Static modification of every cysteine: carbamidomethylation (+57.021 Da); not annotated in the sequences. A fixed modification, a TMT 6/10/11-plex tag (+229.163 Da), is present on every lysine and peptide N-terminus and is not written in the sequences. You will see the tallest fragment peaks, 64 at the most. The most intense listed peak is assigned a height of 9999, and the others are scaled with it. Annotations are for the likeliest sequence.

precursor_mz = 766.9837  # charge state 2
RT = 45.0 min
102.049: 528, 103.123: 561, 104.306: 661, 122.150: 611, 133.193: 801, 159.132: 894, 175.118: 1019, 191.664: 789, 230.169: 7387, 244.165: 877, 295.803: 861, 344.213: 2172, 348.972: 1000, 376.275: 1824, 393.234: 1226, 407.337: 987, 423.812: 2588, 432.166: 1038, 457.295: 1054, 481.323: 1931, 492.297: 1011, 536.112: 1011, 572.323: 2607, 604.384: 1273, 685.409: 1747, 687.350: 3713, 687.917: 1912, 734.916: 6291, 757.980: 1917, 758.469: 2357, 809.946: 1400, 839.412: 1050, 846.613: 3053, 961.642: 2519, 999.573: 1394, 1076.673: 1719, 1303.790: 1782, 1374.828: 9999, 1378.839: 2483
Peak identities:
230.169 tag ion
376.275 y1
457.295 b2
481.323 y4^2
572.323 b3
687.350 b4
757.980 precursor-H2O^2
758.469 precursor-NH3^2
846.613 y3
961.642 y4
1076.673 y5
Sequences that fit:
* INDDLKK (85%)
Chemical formula: C60[13C]12H124N13[15N]3O19
Calculated monoisotopic mass: 1531.9542 Da
Explained intensity: 39%
Cleavages seen: 4 of 6
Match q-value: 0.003
Protein: NADH dehydrogenase [ubiquinone] iron-sulfur protein 4, mitochondrial (NDUFS4, A0ABI7XQT1)
Position in protein: 187-193
Organism: Felis catus
Observed mass: 1531.953 Da
Order not fixed by the main ion series: I1-N2, L5-K6

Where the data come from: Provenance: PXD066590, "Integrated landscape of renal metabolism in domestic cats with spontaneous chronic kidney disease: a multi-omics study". Organism: Felis catus. Recorded for this sample: material: kidney cortex. Digestion protease: trypsin. Recorded on Orbitrap Fusion Lumos.